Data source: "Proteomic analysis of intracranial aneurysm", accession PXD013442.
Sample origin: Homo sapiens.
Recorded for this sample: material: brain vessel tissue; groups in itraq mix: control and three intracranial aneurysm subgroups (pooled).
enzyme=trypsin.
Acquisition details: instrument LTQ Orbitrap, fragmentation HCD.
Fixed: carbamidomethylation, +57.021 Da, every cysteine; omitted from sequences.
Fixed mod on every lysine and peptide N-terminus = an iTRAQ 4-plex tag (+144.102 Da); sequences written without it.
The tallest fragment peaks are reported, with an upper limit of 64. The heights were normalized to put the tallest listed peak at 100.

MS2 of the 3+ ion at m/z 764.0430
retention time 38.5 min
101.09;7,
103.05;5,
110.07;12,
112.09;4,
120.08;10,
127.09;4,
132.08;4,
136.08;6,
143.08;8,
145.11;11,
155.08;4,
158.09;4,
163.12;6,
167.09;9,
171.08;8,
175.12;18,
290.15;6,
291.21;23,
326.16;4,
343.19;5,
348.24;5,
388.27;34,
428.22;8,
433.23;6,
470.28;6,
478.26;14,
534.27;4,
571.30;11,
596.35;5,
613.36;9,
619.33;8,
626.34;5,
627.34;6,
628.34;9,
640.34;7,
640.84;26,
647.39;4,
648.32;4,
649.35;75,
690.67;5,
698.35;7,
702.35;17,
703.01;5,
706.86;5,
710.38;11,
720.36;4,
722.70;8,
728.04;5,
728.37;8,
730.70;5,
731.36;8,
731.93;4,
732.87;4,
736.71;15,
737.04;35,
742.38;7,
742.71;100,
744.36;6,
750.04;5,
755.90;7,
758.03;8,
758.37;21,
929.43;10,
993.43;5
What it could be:
1) LM[Oxidation]ENTEDWRPRPGTGQSR, 0.90
PTMs: oxidation on M2; Calculated monoisotopic mass: 2289.1042 Da; Precursor mass error: +1.3 ppm; Intensity explained: 48%; Bonds covered: 7 of 17; From protein: PDZ and LIM domain protein 7 (PDLIM7, Q9NR12); Location: 148-165; Order taken from the database: L1-E3, T5-E6, W8-R9, P10-R11, P12-S17
Fragment matches:
101.09;7 none,
103.05;5 none,
110.07;12 none,
112.09;4 imm(R-NH3),
120.08;10 none,
127.09;4 none,
132.08;4 none,
136.08;6 none,
143.08;8 none,
145.11;11 intact tag,
155.08;4 none,
158.09;4 y1-NH3,
163.12;6 none,
167.09;9 none,
171.08;8 none,
175.12;18 y1,
290.15;6 none,
291.21;23 none,
326.16;4 none,
343.19;5 none,
348.24;5 none,
388.27;34 none,
428.22;8 none,
433.23;6 none,
470.28;6 b3-CH4SO,
478.26;14 y9^2,
534.27;4 b3,
571.30;11 none,
596.35;5 none,
613.36;9 none,
619.33;8 none,
626.34;5 none,
627.34;6 none,
628.34;9 none,
640.34;7 y11-H2O^2,
640.84;26 y11-NH3^2,
647.39;4 none,
648.32;4 b4,
649.35;75 y11^2,
690.67;5 none,
698.35;7 y12-NH3^2,
702.35;17 y7,
703.01;5 none,
706.86;5 y12^2,
710.38;11 none,
720.36;4 none,
722.70;8 none,
728.04;5 none,
728.37;8 none,
730.70;5 none,
731.36;8 none,
731.93;4 none,
732.87;4 none,
736.71;15 none,
737.04;35 none,
742.38;7 none,
742.71;100 p-CH4SO^3,
744.36;6 none,
750.04;5 none,
755.90;7 none,
758.03;8 p-H2O^3,
758.37;21 p-NH3^3,
929.43;10 b7-CH4SO,
993.43;5 b7